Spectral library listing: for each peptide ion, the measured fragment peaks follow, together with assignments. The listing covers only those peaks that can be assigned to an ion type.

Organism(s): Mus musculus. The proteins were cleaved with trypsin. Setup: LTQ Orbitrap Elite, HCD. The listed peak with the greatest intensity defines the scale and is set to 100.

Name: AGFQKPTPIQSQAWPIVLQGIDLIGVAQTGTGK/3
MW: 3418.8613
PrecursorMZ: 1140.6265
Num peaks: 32
129.102 27 y1-H2O
159.092 35 imm(W)
183.149 33 internal-PI-CO
211.144 42 internal-PI
310.213 37 internal-PIV
339.202 14 internal-PIQ
362.204 17 y4
404.193 14 b4
423.297 15 internal-PIVL
463.251 32 y5
551.355 17 internal-PIVLQ
591.311 21 y6
662.348 61 y7
677.859 20 b13^2+
678.360 20 b13^2+ iso1
730.385 17 b7
818.437 100 y9
931.519 39 y10
940.531 18 b9
1044.592 21 y11
1159.629 50 y12
1272.704 16 y13
1273.699 18 y13 iso1
1329.735 63 y14
1354.702 24 b13
1355.700 27 b13 iso1
1440.751 19 y15-NH3
1457.780 19 y15
1540.786 37 b14
1541.787 47 b14 iso1
1570.860 18 y16
1571.874 19 y16 iso1
Confidence: 0.99

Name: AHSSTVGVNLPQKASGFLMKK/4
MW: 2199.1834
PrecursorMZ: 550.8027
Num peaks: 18
120.080 95 imm(F)
129.102 53 y1-H2O
147.112 16 y1
200.139 15 internal-KA
209.103 12 b2
226.118 18 internal-PQ
275.208 10 y2
466.204 15 b5-H2O
484.215 15 b5
617.852 100 y11^2+
640.306 41 b7
674.391 16 y12^2+
711.376 13 a8
739.373 18 b8
809.459 27 y15^2+
853.418 31 b9
881.489 12 y8
1009.582 12 y9
Confidence: 0.99

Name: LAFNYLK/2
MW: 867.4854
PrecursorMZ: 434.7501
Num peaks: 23
120.081 24 imm(F)
129.102 18 y1-H2O
130.086 7 y1-NH3
136.076 15 imm(Y)
147.113 14 y1
157.134 72 a2
185.129 36 b2
250.119 4 internal-NY-CO
260.198 17 y2
262.119 26 internal-FN
278.115 5 internal-NY
333.157 14 internal-AFN
391.198 6 internal-NYL
423.261 17 y3
425.183 31 internal-FNY
496.220 10 internal-AFNY
520.277 4 y4-NH3
537.305 19 y4
581.309 4 a5
609.305 4 b5
667.346 4 y5-NH3
684.373 100 y5
755.409 85 y6
Confidence: 0.99